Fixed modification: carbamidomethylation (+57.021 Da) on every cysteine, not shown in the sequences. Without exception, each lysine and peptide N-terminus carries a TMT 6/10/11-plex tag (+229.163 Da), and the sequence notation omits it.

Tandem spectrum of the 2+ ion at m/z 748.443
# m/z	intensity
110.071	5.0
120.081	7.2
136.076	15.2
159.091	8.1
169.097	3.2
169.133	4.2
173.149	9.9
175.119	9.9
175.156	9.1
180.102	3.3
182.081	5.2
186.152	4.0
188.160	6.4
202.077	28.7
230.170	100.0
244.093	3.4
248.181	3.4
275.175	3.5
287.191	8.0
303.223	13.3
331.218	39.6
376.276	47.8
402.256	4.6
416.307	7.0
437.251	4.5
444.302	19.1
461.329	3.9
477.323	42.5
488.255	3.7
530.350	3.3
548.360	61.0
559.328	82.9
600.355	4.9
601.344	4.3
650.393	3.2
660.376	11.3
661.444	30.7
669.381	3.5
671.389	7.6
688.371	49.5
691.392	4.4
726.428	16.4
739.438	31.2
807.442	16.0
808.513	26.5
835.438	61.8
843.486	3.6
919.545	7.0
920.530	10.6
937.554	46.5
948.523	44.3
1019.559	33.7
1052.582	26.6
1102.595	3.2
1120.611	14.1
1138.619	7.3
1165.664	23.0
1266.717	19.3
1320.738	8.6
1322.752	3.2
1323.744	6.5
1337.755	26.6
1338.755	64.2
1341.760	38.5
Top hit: TLDEFIATK
Certainty: near certain
Also possible: none
Mods: only the fixed ones | Theoretical neutral mass: 1494.8699 Da | Backbone bonds with an ion: 8 of 8 | Measured neutral mass: 1494.871 Da | Specificity: one end was not made by the enzyme
Ion assignments: imm. F 120.081 | cleaved tag 230.170 | a1 303.223 | b1 331.218 | y1 376.276 | a2 416.307 | b2 444.302 | y2 477.323 | y3-H2O 530.350 | y3 548.360 | b3 559.328 | a4 660.376 | y4 661.444 | b4 688.371 | parent-H2O 2+ 739.438 | a5 807.442 | y5 808.513 | b5 835.438 | y6-H2O 919.545 | y6-NH3 920.530 | y6 937.554 | b6 948.523 | b7 1019.559 | y7 1052.582 | b8-H2O 1102.595 | b8 1120.611 | y8 1165.664

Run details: The biological material was derived from Chryseobacterium sp. P567. Conditions of this sample: strain: WX1; material: cells; time: 24 h; medium: doxycycline degradation medium. The digesting enzyme was trypsin. Peptides were fragmented with HCD and the spectra were recorded on Orbitrap Exploris 480.